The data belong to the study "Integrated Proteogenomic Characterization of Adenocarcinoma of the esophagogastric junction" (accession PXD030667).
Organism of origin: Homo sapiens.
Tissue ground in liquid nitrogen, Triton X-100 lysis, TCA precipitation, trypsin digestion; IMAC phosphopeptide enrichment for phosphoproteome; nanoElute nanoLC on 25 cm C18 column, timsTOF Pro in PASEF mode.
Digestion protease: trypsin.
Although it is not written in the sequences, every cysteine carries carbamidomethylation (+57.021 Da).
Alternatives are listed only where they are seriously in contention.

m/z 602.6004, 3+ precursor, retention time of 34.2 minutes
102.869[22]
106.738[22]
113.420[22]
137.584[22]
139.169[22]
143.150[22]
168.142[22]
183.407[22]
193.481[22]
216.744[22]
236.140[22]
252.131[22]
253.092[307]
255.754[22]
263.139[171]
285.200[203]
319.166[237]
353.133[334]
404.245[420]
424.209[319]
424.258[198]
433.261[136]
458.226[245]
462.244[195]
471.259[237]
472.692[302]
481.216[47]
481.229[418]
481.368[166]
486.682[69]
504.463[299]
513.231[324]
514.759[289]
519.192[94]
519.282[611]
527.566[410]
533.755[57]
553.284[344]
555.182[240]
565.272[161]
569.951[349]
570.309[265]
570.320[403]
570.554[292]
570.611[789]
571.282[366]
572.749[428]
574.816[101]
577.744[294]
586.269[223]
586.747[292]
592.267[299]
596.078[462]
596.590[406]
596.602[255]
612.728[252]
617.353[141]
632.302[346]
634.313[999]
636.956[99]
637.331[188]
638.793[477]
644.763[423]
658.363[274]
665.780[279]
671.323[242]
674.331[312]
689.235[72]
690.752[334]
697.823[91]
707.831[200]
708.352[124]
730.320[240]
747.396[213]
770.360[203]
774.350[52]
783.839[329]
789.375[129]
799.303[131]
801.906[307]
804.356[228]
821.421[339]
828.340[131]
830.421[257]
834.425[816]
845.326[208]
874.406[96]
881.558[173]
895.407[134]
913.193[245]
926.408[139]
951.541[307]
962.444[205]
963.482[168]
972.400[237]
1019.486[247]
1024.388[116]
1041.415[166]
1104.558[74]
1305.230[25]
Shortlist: unidentified
Precursor neutral mass: 1804.779 Da